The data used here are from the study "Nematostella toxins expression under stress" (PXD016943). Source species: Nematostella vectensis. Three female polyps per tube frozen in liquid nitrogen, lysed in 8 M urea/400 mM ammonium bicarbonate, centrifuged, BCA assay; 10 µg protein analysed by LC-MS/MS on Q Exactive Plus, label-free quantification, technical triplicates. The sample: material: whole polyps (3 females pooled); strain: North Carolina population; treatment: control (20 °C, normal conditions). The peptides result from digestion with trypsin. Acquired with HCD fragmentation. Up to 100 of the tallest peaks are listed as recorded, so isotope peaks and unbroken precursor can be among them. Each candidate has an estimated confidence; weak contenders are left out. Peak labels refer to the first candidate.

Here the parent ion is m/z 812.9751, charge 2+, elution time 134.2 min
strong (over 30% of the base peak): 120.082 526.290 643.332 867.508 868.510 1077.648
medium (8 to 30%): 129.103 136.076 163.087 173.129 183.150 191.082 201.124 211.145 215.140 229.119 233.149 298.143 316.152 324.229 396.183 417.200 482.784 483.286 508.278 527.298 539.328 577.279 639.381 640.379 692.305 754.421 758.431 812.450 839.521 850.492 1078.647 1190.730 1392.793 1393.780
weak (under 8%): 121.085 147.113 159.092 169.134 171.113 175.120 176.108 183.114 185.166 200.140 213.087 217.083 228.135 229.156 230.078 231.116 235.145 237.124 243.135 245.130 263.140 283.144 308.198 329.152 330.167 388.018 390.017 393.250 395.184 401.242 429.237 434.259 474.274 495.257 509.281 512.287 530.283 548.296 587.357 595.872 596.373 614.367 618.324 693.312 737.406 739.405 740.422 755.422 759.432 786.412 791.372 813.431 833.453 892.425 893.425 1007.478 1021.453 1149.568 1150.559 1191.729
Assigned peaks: 215.140 y2-H2O | 228.135 internal GGI | 233.149 y2 | 298.143 internal LSD-H2O | 316.152 internal LSD | 324.229 internal IPI | 330.167 y3-H2O | 417.200 y4-H2O | 429.237 internal ILSD | 434.259 b9++ | 474.274 b10-NH3++ | 482.784 b10++ | 483.286 b10++ isotope | 526.290 internal PILSD | 527.298 internal PILSD isotope | 530.283 y5-H2O | 539.328 b11++ | 548.296 y5 | 587.357 b12-NH3++ | 595.872 b12++ | 596.373 b12++ isotope | 639.381 b13++ | 640.379 b7 | 737.406 b8-NH3 | 740.422 y7-H2O | 754.421 b8 | 755.422 b8 isotope | 758.431 y7 | 759.432 y7 isotope | 850.492 b9-NH3 | 867.508 b9 | 868.510 b9 isotope | 1077.648 b11 | 1078.647 b11 isotope | 1190.730 b12 | 1191.729 b12 isotope | 1392.793 b14
Call: KGGIGNINIPILSDLT (confident, 99%)
Formula: C72H125N19O23 | Precursor mass error: +9.9 ppm | Explained intensity: 49% | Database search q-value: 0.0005 | Organism: Nematostella vectensis | Neutral mass: 1623.936 Da | Specificity: one end was not made by the enzyme | Residues the ladder does not order: K1-I7, L15-T16